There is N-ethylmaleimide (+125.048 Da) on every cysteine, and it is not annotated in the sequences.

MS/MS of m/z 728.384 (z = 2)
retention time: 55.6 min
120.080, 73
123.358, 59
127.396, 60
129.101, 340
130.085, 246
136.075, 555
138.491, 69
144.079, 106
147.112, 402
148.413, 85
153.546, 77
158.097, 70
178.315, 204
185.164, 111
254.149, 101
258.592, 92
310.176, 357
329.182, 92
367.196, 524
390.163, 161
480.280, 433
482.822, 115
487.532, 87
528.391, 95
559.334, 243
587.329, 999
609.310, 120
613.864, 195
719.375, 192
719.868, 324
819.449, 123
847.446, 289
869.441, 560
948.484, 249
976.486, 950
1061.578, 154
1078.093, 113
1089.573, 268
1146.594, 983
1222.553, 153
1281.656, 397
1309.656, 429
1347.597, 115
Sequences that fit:
1. RGYPIPYELGYK, 99%
Mods: none | Formula: C70H102N16O18 | Calculated mass: 1454.7558 Da | Intensity explained: 79% | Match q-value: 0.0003 | Neutral mass: 1454.753 Da
Peak assignments:
ion	m/z
y_1	147.112
y_2	310.176
y_3	367.196
y_4	480.280
y_7	869.441
b_5	587.329
b_7	847.446
b_8	976.486
b_9	1089.573
b_10	1146.594
b_11	1309.656
y_1-H2O	129.101
y_1-NH3	130.085
y_11-H2O	1281.656
a_5	559.334
a_7	819.449
a_9	1061.578
p-H2O++	719.375
p-NH3++	719.868
internal-PYE	390.163
Y immonium	136.075

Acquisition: The study's record names Yarrowia lipolytica and Rhodotorula toruloides. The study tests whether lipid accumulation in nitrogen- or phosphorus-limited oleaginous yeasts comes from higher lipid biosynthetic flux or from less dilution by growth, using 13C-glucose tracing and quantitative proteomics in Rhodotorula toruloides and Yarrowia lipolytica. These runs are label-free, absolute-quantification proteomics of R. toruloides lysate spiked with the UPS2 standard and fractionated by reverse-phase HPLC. Experimental condition: strain: IFO0880; material: cells; method: label-free data-dependent acquisition, Orbitrap Fusion Lumos. Peptides were generated by digestion with trypsin. The data were collected using HCD fragmentation.